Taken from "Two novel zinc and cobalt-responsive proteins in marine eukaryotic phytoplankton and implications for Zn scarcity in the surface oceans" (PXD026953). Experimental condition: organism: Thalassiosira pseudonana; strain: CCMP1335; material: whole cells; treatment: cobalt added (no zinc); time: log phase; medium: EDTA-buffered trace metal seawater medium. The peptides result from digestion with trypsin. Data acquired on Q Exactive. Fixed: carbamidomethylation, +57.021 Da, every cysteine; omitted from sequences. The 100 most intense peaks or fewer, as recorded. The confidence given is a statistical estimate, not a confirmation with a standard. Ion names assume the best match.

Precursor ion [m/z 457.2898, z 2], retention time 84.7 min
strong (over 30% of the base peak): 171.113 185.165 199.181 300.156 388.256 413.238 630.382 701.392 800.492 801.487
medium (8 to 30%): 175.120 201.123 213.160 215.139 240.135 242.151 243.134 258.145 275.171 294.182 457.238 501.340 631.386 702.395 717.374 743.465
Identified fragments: 275.171 is y2, 388.256 is y3, 501.340 is y4, 630.382 is y5, 743.465 is y6, 800.492 is y7, 171.113 is b2, 413.238 is b4, 258.145 is y2-NH3, 215.139 is internal IE-CO, 242.151 is internal IQ, 243.134 is internal IE, 300.156 is internal GIE, 631.386 is y5 isotope
Peptide candidates:
- IGIEIIQK (99%)
Mods: none
Mass error: +0.7 ppm
Cleavages seen: 6 of 7